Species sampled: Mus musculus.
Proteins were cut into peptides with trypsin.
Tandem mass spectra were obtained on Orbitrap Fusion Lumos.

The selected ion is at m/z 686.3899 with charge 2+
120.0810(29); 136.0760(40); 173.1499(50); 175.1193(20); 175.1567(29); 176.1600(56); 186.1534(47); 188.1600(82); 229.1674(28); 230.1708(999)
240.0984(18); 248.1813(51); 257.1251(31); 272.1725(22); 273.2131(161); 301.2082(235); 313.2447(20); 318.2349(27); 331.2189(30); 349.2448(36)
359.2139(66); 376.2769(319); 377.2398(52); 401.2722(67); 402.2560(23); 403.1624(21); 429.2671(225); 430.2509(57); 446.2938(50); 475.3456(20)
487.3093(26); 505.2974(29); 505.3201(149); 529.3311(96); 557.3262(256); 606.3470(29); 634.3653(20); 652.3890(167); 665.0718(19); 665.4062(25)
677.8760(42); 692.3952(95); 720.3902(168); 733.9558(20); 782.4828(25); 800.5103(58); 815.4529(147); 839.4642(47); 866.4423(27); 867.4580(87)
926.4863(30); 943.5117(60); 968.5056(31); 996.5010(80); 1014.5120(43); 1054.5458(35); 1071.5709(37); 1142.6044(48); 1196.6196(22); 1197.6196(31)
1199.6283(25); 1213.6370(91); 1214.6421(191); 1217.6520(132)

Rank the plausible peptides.
[TMT6plex]-AQQYFEK[TMT6plex]
Certainty: 99%

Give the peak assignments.
* 120.0810 = imm F
* 136.0760 = imm Y
* 230.1708 = intact tag
* 257.1251 = int(QQ)
* 273.2131 = a1
* 301.2082 = b1
* 376.2769 = y1
* 401.2722 = a2
* 429.2671 = b2
* 487.3093 = y2-18
* 505.3201 = y2
* 529.3311 = a3
* 557.3262 = b3
* 652.3890 = y3
* 677.8760 = p-17^2
* 692.3952 = a4
* 720.3902 = b4
* 815.4529 = y4
* 839.4642 = a5
* 867.4580 = b5
* 926.4863 = y5-17
* 943.5117 = y5
* 968.5056 = a6
* 996.5010 = b6
* 1054.5458 = y6-17
* 1071.5709 = y6

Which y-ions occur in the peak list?
y1, y2, y3, y4, y5 and y6.

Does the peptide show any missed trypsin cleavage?
There are none.

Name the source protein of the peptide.
Formin-binding protein 1 (Fnbp1, Q80TY0), residues 151 to 157.

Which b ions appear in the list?
b1, b2, b3, b4, b5 and b6.